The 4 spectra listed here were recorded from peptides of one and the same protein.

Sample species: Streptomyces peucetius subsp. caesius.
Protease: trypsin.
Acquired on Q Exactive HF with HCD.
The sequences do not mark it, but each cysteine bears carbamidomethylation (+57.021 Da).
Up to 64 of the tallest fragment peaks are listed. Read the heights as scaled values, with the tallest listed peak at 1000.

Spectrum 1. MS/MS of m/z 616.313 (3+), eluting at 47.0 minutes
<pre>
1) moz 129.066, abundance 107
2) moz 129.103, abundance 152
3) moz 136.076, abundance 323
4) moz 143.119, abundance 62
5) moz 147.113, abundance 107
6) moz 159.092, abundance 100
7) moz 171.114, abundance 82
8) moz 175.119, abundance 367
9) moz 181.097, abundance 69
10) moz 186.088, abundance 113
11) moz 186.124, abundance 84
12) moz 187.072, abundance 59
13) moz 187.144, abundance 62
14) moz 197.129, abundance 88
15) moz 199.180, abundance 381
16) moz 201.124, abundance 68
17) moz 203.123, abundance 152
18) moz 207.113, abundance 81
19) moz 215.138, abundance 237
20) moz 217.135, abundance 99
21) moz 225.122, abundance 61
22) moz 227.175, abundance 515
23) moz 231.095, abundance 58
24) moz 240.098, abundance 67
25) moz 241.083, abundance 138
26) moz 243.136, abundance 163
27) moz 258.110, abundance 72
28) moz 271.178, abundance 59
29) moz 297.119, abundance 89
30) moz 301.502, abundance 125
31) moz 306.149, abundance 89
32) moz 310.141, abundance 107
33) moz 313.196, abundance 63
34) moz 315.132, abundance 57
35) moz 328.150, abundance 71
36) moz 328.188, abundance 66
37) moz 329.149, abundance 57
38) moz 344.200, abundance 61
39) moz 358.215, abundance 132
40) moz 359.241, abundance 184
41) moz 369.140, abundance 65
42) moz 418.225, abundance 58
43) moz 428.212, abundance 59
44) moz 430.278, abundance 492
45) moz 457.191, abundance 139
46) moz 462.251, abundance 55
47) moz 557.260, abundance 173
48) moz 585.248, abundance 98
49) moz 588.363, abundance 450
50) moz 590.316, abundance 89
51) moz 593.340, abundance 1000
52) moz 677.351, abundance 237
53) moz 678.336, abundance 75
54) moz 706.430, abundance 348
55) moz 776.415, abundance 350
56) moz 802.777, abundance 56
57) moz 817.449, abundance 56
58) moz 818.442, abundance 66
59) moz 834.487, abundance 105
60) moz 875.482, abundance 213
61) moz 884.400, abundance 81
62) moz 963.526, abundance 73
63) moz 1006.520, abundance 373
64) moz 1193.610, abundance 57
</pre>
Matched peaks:
175.119  y1
359.241  y3
430.278  y4
593.340  y5
706.430  y6
834.487  y7
963.526  y8
1193.610  y10
243.136  b2
428.212  b4
557.260  b5
884.400  b8
271.178  y2-NH3
817.449  y7-NH3
225.122  b2-H2O
215.138  a2
297.119  internal EGQ-H2O
310.141  internal EPT-H2O
315.132  internal EGQ
328.150  internal EPT
457.191  internal EPTE
585.248  internal PTEEQ
136.076  imm(Y)
Proposed sequence: LEGQEPTEEQLYAAIR
Match probability: 99%

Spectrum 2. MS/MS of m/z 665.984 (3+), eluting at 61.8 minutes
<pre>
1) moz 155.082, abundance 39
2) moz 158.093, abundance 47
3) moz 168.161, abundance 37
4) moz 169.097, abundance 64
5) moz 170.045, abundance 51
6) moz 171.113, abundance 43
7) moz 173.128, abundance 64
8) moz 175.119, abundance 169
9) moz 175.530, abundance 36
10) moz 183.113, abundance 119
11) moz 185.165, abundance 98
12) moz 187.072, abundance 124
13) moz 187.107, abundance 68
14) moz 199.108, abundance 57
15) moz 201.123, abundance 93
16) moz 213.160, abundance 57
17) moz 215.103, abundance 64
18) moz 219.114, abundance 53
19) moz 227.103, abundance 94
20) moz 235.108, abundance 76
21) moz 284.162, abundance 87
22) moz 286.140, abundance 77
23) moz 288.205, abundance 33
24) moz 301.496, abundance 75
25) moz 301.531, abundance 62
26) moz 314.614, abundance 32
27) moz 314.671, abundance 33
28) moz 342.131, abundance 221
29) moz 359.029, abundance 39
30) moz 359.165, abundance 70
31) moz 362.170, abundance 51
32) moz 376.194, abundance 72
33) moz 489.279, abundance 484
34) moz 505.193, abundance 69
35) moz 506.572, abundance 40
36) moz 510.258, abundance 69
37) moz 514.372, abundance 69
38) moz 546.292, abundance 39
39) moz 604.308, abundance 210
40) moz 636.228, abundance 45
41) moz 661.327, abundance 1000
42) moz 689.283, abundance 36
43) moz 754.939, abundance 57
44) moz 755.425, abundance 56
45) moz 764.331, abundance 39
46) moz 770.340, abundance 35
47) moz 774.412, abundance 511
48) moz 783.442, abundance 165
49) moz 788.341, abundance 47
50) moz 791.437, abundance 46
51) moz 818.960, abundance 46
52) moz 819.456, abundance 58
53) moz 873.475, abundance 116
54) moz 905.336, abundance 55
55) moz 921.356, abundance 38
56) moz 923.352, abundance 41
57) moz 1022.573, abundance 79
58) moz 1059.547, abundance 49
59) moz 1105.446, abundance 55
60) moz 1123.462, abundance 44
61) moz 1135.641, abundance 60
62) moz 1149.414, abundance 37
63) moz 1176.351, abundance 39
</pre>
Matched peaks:
175.119  y1
376.194  y3
489.279  y4
604.308  y5
661.327  y6
774.412  y7
873.475  y8
1059.547  y10
201.123  b2
1123.462  b10
158.093  y1-NH3
359.165  y3-NH3
183.113  b2-H2O
284.162  b3-H2O
510.258  b5-H2O
788.341  b7-H2O
1105.446  b10-H2O
173.128  a2
171.113  internal IG
185.165  internal VI-CO
187.072  internal GE
199.108  internal TP
213.160  internal VI
227.103  internal PE
286.140  internal GEV
342.131  internal PED
505.193  internal PEDY
Proposed sequence: VTTPEDYMGEVIGDINSR
Match probability: 99%

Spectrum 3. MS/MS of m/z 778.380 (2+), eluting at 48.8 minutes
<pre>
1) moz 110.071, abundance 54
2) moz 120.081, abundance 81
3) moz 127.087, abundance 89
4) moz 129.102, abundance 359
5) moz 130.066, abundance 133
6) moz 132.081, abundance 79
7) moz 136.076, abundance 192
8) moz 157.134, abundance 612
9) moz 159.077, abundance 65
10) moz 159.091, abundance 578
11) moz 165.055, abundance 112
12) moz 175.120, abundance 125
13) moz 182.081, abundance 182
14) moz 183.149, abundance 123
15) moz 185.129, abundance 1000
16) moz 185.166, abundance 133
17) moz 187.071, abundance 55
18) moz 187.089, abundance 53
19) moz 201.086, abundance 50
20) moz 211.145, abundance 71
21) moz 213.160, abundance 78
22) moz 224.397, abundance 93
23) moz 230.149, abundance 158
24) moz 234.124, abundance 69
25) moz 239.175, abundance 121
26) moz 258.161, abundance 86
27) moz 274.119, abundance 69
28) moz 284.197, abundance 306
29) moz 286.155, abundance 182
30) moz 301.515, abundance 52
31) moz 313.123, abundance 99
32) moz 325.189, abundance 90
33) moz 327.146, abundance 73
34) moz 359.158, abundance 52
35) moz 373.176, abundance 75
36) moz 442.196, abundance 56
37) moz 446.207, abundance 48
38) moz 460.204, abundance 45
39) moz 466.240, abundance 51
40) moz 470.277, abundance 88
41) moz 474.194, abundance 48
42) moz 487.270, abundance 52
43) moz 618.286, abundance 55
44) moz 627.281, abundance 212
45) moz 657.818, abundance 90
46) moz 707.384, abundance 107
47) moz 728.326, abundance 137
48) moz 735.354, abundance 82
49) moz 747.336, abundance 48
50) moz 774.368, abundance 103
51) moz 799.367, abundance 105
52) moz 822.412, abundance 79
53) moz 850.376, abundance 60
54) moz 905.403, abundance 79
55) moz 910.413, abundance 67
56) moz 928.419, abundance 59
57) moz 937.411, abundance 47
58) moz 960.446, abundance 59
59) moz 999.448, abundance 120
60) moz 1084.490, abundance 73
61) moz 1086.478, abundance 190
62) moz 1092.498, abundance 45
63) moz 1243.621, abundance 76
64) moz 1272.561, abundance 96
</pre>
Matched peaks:
182.081  y1
313.123  y2
627.281  y5
728.326  y6
799.367  y7
999.448  y9
1086.478  y10
1272.561  y11
185.129  b2
284.197  b3
470.277  b4
157.134  a2
159.077  internal SA
185.166  internal LV-CO
187.071  internal GE
201.086  internal AE
213.160  internal LV
230.149  internal TK
258.161  internal VW-CO
274.119  internal WS
286.155  internal VW
359.158  internal SAEA
446.207  internal KGEM
136.076  imm(Y)
159.091  imm(W)
Proposed sequence: ALVWSAEATKGEMY
Match probability: 99%

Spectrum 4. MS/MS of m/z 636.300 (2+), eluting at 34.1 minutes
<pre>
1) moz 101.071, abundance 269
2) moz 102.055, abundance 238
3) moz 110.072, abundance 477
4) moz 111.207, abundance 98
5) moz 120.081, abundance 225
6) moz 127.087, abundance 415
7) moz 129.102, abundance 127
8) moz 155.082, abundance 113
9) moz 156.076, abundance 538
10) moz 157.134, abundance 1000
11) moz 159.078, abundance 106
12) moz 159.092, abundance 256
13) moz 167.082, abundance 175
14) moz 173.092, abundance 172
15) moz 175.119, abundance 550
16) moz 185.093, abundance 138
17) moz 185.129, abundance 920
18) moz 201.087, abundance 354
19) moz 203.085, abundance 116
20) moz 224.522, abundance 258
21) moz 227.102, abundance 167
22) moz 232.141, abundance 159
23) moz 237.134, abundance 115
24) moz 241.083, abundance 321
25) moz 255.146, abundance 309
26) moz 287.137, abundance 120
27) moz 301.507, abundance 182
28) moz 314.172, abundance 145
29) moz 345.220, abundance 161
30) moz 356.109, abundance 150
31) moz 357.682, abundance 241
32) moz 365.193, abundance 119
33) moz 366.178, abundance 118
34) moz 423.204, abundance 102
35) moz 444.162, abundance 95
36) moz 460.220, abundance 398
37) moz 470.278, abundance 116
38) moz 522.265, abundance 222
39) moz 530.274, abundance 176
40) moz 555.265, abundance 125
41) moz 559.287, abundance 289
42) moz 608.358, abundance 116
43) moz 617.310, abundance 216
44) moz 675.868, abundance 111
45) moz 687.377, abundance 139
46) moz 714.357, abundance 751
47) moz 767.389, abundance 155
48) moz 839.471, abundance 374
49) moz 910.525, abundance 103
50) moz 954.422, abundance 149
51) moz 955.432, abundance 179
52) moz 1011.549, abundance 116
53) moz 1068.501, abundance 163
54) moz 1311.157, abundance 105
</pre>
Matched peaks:
156.076  y1
255.146  y2
530.274  y4
617.310  y5
714.357  y6
357.682  y6 2+
185.129  b2
314.172  b3
237.134  y2-H2O
365.193  y3-H2O
366.178  y3-NH3
157.134  a2
460.220  internal PSFQ
559.287  internal PSFQV
101.071  imm(Q)
102.055  imm(E)
110.072  imm(H)
120.081  imm(F)
Proposed sequence: LAEEDPSFQVH
Match probability: 99%

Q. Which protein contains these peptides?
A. Elongation factor G (fusA, A0ABY6IAE1).

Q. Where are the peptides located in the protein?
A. ALVWSAEATKGEMY (188-201), LEGQEPTEEQLYAAIR (237-252), LAEEDPSFQVH (443-453), VTTPEDYMGEVIGDINSR (624-641).

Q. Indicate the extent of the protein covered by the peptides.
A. They cover 8% of the protein, 59 of its 708 residues.